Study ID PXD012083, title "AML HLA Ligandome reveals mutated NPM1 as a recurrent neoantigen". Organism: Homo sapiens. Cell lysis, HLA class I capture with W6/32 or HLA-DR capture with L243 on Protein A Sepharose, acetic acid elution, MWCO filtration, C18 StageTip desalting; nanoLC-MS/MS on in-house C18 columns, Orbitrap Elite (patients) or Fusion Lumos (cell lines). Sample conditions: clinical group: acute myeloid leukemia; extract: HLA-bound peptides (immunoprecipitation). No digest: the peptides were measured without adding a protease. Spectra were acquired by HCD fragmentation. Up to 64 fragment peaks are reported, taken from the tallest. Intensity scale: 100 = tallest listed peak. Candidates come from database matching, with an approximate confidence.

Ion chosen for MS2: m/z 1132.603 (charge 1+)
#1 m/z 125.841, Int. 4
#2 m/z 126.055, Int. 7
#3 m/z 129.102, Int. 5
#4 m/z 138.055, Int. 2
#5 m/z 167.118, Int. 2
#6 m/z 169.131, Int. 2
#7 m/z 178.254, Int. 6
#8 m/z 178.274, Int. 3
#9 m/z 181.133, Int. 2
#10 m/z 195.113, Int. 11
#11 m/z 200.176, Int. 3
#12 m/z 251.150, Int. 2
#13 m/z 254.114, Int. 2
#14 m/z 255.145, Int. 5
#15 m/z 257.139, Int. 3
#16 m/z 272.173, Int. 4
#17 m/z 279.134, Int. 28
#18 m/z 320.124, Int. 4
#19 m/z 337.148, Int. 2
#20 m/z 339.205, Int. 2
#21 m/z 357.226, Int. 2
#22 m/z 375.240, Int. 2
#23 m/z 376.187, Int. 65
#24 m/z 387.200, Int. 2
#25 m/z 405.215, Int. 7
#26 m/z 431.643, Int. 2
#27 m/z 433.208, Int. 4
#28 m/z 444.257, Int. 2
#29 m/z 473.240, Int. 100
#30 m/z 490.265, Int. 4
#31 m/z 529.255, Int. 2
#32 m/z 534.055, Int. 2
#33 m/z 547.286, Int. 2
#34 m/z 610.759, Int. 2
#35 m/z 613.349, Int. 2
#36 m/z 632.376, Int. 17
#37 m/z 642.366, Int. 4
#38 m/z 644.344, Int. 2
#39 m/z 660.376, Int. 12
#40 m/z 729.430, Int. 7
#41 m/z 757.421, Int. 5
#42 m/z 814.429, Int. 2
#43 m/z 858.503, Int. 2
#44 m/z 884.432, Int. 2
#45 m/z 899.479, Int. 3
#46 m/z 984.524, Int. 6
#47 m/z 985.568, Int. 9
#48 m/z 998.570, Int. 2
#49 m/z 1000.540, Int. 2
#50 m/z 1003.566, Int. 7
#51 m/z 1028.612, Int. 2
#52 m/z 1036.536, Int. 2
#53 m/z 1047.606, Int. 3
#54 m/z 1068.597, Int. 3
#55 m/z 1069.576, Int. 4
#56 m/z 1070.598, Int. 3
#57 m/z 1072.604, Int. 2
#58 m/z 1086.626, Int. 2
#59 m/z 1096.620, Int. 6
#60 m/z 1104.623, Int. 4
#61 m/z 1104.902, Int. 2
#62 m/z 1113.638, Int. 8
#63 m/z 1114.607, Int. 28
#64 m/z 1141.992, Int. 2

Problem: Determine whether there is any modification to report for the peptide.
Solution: No, there is none to report.

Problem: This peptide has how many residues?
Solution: A total of 10 residues.

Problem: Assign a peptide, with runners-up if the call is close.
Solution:
1. KVFDGIPPPY, 99%

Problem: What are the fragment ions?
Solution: 279.134 y2 | 376.187 y3 | 473.240 y4 | 375.240 b3 | 490.265 b4 | 547.286 b5 | 660.376 b6 | 757.421 b7 | 642.366 b6-H2O | 200.176 a2 | 632.376 a6 | 729.430 a7 | 1114.607 precursor-H2O | 167.118 int PP-CO | 195.113 int PP | 320.124 int FDG | 433.208 int FDGI

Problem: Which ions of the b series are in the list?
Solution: b3, b4, b5, b6 and b7.